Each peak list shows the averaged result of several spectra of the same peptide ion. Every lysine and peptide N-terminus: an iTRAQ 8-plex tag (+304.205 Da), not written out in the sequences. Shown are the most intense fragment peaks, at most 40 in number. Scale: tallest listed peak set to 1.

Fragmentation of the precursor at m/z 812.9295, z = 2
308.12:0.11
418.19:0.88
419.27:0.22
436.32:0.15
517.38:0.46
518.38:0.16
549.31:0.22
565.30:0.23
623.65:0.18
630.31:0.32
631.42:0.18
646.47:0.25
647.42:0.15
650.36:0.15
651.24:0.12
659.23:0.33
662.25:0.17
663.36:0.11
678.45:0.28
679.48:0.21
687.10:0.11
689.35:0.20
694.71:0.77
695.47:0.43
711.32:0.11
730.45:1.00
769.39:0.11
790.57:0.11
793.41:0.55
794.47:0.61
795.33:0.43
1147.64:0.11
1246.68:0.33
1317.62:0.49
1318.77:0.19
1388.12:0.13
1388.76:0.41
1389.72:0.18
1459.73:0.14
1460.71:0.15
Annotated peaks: y(3) = 308.12, b(1) = 418.19, b(1) 13C = 419.27, b(4) = 689.35, b(5) = 790.57, b(9) = 1147.64, b(10) = 1246.68, b(11) = 1317.62, b(11) 13C = 1318.77, b(12) = 1388.76, b(12) 13C = 1389.72, b(13) = 1459.73, b(13) 13C = 1460.71
Proposed peptide: LTGITGGDQVAAAM(+15.99)
Probability: 99%
Alternatives: none
Modifications: oxidation on M14; Molecular formula: C61[13C]7H117N18[15N]O24S; Intensity explained: 31%; Bonds covered: 8 of 13; Protein: Sedoheptulose-1,7-bisphosphatase, chloroplastic (At3g55800, P46283); Organism: Arabidopsis thaliana; Order not fixed by the main ion series: T2-I4, G6-Q9

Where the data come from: The biological material was derived from Arabidopsis thaliana. Acquired with CID fragmentation. Expect fragment mass errors of up to 0.5 m/z.